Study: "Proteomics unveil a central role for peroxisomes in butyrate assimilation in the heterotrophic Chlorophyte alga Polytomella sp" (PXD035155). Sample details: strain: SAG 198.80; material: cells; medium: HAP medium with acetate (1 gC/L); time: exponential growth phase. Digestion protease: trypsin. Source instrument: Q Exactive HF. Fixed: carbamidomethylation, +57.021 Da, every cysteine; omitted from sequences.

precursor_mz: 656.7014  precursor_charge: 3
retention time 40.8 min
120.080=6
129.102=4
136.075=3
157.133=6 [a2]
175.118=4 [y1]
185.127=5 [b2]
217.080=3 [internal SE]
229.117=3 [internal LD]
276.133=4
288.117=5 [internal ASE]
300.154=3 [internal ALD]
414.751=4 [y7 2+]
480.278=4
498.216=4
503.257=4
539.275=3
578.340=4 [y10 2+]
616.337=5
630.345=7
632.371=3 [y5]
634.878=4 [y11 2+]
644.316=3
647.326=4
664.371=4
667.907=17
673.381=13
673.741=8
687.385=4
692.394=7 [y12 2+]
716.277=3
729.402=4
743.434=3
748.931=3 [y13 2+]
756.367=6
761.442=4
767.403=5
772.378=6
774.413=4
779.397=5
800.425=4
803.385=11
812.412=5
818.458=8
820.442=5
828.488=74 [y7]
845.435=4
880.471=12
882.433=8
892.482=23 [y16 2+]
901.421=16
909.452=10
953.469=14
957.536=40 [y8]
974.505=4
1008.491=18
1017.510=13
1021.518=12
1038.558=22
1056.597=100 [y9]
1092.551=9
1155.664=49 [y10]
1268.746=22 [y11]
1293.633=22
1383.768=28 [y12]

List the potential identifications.
LASEALDLVVEPVKETVR 99%

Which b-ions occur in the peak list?
b2.